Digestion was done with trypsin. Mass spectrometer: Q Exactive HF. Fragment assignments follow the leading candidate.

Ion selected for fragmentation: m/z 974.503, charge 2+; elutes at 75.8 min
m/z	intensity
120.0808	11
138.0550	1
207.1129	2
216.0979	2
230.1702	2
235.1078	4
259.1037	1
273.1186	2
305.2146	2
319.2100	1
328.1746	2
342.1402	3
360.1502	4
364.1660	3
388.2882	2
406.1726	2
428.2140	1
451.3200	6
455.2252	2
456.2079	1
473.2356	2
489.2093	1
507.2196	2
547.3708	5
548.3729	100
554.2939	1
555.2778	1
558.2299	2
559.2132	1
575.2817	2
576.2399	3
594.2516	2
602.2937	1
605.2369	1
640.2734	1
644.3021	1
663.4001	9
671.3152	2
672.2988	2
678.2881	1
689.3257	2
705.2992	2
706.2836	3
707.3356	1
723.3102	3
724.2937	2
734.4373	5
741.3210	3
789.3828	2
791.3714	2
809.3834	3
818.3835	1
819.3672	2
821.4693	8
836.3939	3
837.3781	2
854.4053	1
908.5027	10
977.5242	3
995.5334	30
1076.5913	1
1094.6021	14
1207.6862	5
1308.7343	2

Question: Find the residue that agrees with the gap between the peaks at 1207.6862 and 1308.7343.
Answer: Spacing 101.0481 -> threonine (T), residue mass 101.0477.

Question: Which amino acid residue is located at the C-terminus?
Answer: Lysine, written K.

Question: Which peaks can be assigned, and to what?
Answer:
imm(F)	120.0808
a_2	207.1129
internal NT	216.0979
b_2	235.1078
internal SGN	259.1037
internal GNT	273.1186
intact tag	305.2146
internal SGNT	360.1502
b_3-H2O	364.1660
internal FSGN	406.1726
y_1	451.3200
y_2	548.3729
b_6	640.2734
y_3	663.4001
b_7-H2O	723.3102
b_7-NH3	724.2937
y_4	734.4373
b_7	741.3210
y_5	821.4693
b_8-H2O	836.3939
b_8-NH3	837.3781
b_8	854.4053
y_6	908.5027
y_7-H2O	977.5242
y_7	995.5334
y_8-H2O	1076.5913
y_8	1094.6021
y_9	1207.6862
y_10	1308.7343

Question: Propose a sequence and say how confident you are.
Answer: FSFSGNTLVSSSADPK(+304.21) [confident, 99%]

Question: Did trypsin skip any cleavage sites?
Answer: None present.

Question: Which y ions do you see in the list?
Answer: y1, y2, y3, y4, y5, y6, y7, y8, y9 and y10.